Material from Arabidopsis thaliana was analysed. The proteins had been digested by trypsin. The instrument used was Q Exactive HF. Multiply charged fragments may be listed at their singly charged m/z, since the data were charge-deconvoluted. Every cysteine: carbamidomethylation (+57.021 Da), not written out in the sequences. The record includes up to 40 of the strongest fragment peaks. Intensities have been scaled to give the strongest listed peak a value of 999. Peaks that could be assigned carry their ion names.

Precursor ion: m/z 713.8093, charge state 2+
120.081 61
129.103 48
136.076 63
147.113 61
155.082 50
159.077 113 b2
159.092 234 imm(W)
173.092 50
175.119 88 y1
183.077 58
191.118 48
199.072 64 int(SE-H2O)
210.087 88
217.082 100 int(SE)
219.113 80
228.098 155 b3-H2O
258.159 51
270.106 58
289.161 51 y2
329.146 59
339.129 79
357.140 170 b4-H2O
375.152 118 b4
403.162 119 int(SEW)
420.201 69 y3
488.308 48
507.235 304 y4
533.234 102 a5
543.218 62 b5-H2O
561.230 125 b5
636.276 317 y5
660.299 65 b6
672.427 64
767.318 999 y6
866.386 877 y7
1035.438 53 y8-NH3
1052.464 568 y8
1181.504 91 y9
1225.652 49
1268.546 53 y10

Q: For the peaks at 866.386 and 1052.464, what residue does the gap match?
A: The residue mass of tryptophan (W) is 186.079, which matches the gap of 186.078.

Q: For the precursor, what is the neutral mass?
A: 1425.604 Da, the result of (m/z minus 1.00728) times 2.

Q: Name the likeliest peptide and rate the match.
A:
1. ASSEWVMESMNR	99%

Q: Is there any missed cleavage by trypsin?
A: It has none.